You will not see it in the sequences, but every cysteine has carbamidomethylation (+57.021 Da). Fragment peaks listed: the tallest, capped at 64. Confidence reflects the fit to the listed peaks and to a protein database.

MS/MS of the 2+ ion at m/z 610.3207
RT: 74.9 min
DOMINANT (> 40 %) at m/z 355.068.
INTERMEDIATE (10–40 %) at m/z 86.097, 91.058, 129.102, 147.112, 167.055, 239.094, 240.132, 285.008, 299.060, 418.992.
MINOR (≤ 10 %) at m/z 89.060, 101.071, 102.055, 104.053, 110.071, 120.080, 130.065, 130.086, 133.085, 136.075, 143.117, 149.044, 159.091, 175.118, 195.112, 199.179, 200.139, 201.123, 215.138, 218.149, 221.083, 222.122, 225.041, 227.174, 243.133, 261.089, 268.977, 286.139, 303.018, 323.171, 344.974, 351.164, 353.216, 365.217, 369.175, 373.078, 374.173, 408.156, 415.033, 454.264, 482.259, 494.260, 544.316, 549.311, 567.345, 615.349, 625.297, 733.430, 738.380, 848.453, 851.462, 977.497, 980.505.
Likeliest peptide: (pyro)-QKELLMEFAK
Confidence in the match: 0.99
Modified residues: cyclisation to pyroglutamate on the N-terminus | Elemental formula: C56H90N12O16S | Calculated mass: 1218.6318 Da | Mass error: -4.1 ppm | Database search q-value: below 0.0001 | Source protein: Chaperone protein DnaJ (dnaJ, A0A0K2GD60) | Taxon: Nitrospira moscoviensis | Order not shown by the fragments: Q1-K2
Fragment ions:
ion	m/z
y(1)	147.112
y(2)	218.149
y(3)	365.217
y(4)	494.260
y(5)	625.297
y(6)	738.380
y(7)	851.462
y(8)	980.505
b(2)	240.132
b(3)	369.175
b(4)	482.259
y(1)-H2O	129.102
y(1)-NH3	130.086
y(2)-H2O	200.139
y(2)-NH3	201.123
b(2)-H2O	222.122
b(3)-H2O	351.164
a(4)	454.264
internal LME	374.173
internal MEF	408.156
imm(L/I)	86.097
imm(Q)	101.071
imm(E)	102.055
imm(M)	104.053
imm(F)	120.080

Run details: Material from Nitrospira moscoviensis was analysed. Sample conditions: run type: fraction series; strain: M-1; genome: NZ_CP011801.1; material: cells; medium: NOB mineral salts medium with nitrite; setting: membrane bioreactor, steady state; extract: soluble protein fraction, high pH reversed-phase fractionated; fraction: high pH fraction 6. Digest: trypsin. The measurements were made on Q Exactive.